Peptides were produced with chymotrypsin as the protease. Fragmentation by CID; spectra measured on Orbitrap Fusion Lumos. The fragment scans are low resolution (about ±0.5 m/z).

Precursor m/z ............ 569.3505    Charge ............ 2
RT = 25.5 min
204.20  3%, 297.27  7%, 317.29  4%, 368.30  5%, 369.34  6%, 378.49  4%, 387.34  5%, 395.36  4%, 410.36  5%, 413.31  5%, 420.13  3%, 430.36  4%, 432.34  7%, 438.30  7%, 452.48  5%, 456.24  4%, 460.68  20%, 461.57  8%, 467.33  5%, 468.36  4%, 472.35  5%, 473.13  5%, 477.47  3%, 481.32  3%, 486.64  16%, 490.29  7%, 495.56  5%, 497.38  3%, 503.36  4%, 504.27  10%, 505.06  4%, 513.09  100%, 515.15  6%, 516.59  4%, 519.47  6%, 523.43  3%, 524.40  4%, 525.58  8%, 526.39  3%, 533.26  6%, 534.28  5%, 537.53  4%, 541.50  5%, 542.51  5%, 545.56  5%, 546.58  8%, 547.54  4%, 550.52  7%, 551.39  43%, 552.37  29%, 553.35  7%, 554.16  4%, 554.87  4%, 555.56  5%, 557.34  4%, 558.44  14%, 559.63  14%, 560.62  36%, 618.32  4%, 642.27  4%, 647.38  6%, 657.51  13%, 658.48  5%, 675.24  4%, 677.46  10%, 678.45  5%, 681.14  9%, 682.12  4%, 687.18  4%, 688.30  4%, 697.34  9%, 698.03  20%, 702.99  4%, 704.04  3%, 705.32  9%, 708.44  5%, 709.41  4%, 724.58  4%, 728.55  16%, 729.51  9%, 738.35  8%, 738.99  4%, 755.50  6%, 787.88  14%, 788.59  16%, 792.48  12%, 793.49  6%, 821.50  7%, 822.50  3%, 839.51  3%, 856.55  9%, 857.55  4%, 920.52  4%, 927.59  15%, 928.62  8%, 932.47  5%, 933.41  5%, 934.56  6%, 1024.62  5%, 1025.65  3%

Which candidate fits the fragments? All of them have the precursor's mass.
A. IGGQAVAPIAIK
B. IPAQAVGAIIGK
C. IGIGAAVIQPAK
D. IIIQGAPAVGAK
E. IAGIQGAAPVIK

The answer is IPAQAVGAIIGK, option B. Matching b and y ions: 5 for A, 15 for B, 3 for C, 7 for D and 5 for E.

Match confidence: 99%
Explained peaks: y2+ 204.20, y3+ 317.29, y4+ 430.36, y6+ 558.44, y7+ 657.51, y8+ 728.55, y9+ 856.55, y10+ 927.59, y11+ 1024.62, y11++ 513.09, b4+ 410.36, b5+ 481.32, b8+ 708.44, b9+ 821.50, b10+ 934.56, y4-NH3+ 413.31, parent-H2O++ 560.62, y7+ M+1 658.48, y8+ M+1 729.51, b9+ M+1 822.50, y9+ M+1 857.55, y10+ M+1 928.62, y11+ M+1 1025.65